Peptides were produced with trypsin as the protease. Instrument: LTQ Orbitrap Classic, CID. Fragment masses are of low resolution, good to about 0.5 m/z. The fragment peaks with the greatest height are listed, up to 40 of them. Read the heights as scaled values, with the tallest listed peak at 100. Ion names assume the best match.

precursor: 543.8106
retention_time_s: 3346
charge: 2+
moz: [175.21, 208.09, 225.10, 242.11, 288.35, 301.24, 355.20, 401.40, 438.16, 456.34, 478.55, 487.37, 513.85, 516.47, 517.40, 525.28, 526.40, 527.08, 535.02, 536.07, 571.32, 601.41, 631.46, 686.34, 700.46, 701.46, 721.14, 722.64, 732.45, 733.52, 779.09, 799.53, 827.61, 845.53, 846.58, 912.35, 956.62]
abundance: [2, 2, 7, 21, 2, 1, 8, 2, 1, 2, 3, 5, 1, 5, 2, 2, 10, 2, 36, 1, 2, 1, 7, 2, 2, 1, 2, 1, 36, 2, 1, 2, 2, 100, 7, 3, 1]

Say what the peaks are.
175.21  y1 +R
288.35  y2 +I
401.40  y3 +I
516.47  y4 +D
631.46  y5 +D
732.45  y6 +T
845.53  y7 +L
487.37  y8++ +Q
242.11  b2 +LQ
355.20  b3 +L
456.34  b4 +T
686.34  b6 +DD
799.53  b7 +I
912.35  b8 +I
478.55  y8-H2O++
225.10  b2-NH3
535.02  precursor-H2O++
517.40  y4 isotope
733.52  y6 isotope
846.58  y7 isotope

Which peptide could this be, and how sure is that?
LQLTDDIIR (0.99)

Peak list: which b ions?
b2, b3, b4, b6, b7 and b8.

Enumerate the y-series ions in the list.
y1, y2, y3, y4, y5, y6, y7 and y8.

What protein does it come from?
DUF4290 domain-containing protein (BatF92_33120, A0A0P0FKC1), residues 168 to 176.